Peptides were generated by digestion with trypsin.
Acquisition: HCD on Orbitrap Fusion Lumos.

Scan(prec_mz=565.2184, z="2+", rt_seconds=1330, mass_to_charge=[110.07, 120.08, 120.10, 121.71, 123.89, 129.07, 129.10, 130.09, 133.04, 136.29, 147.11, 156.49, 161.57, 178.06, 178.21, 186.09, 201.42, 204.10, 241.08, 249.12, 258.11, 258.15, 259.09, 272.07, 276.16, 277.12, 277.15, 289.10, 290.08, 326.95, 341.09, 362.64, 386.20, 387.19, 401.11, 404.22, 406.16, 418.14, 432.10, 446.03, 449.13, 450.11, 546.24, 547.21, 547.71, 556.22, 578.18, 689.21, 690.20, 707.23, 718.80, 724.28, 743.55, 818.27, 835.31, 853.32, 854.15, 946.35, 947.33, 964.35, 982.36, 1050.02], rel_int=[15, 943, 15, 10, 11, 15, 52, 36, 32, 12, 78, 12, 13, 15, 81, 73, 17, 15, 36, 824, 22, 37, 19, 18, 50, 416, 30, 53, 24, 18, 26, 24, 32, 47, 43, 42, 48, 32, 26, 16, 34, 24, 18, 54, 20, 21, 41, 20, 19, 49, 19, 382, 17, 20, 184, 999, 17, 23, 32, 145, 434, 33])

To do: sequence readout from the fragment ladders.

Precursor neutral mass is 1128.422 Da (m/z 565.2184, charge state 2+).

y ions read from the C-terminal end; the starting point is water plus a proton (19.018):
y1 147.11: +128.09 = K
y2 276.16: +129.05 = E
y3 404.22: +128.06 = Q
y5 724.28: +320.06 = perhaps C(+57.02) + C(+57.02)
y6 853.32: +129.04 = E
y7 982.36: +129.04 = E
From the end of the y ladder to the whole peptide (MH+): 147.07 = F

Stepping through the b ions from the N-terminus, beginning from a proton (1.007):
b2 277.12: +276.11 = perhaps E + F (order unknown)
b3 406.16: +129.04 = E

From these steps alone: FEE(320.06 Da)QEK.

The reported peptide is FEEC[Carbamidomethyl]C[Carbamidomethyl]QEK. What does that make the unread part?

The gap of 320.06 is C[Carbamidomethyl]C[Carbamidomethyl], calculated 320.061.
Its calculated mass is 1128.422 Da, and the precursor gives 1128.422.

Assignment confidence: near certain, 99%
Fragment annotation: [(147.11, "y1"), (276.16, "y2"), (404.22, "y3"), (724.28, "y5"), (362.64, "y5++"), (853.32, "y6"), (982.36, "y7"), (277.12, "b2"), (406.16, "b3"), (129.10, "y1-H2O"), (130.09, "y1-NH3"), (258.15, "y2-H2O"), (386.20, "y3-H2O"), (387.19, "y3-NH3"), (547.21, "y4-NH3"), (835.31, "y6-H2O"), (964.35, "y7-H2O"), (249.12, "a2"), (556.22, "parent-H2O++"), (241.08, "internal-EE-H2O"), (258.11, "internal-QE"), (259.09, "internal-EE"), (272.07, "internal-EC[Carbamidomethyl]-H2O"), (289.10, "internal-C[Carbamidomethyl]Q"), (290.08, "internal-EC[Carbamidomethyl]"), (418.14, "internal-C[Carbamidomethyl]QE"), (432.10, "internal-EC[Carbamidomethyl]C[Carbamidomethyl]-H2O"), (449.13, "internal-C[Carbamidomethyl]C[Carbamidomethyl]Q"), (450.11, "internal-EC[Carbamidomethyl]C[Carbamidomethyl]"), (120.08, "imm(F)"), (133.04, "imm(C(cam))")]